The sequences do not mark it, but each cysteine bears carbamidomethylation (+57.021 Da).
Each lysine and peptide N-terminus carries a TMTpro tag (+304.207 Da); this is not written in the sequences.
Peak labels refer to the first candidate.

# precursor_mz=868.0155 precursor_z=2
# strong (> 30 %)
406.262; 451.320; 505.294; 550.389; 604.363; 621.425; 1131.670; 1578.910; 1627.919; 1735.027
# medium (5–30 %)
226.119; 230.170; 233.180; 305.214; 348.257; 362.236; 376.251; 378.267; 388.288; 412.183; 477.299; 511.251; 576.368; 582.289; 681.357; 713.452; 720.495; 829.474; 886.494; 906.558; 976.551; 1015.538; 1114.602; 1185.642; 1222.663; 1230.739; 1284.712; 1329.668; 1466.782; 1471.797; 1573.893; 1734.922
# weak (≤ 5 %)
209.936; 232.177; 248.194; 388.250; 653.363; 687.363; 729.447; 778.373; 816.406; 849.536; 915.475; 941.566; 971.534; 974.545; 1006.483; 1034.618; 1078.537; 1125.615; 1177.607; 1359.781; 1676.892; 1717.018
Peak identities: y1 +K = 451.320 | y2 +V = 550.389 | y3 +A = 621.425 | y4 +V = 720.495 | y5 +E = 849.536 | y6 +G = 906.558 | y7 +Q = 1034.618 | y8 +P = 1131.670 | y9 +V = 1230.739 | y10 +E = 1359.781 | b1 +A = 376.251 | b2 +E = 505.294 | b3 +V = 604.363 | b5 +PQ = 829.474 | b6 +G = 886.494 | b7 +E = 1015.538 | b8 +V = 1114.602 | b9 +A = 1185.642 | b10 +V = 1284.712 | a1 = 348.257 | a2 = 477.299 | a3 = 576.368 | prec = 1735.027 | PQ internal = 226.119 | PQGE internal = 412.183 | PQGEV internal = 511.251 | PQGEVA internal = 582.289 | tag ion = 305.214
Candidate sequences:
* AEVPQGEVAVK 99%
Molecular formula: C65[13C]14H133N15[15N]4O23 | Calculated mass: 1734.0173 Da | Precursor error: -0.5 ppm | Share of listed intensity explained: 68% | Backbone bonds with an ion: 10 of 10 | From protein: Protein AHNAK2 isoform X1 (AHNAK2, A0A9F5IB33) | Taxon: Python bivittatus | Precursor neutral mass: 1734.016 Da

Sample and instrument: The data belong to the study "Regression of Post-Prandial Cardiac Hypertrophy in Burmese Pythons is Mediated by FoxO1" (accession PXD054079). The analysed material came from Python bivittatus. Experimental condition: material: heart ventricle tissue; mixed: pooled feeding timepoints (TMT multiplex). Proteins were digested with trypsin. The instrument was Q Exactive HF-X. These are deconvoluted peaks, so an ion of higher charge, the precursor included, can appear at its 1+ m/z.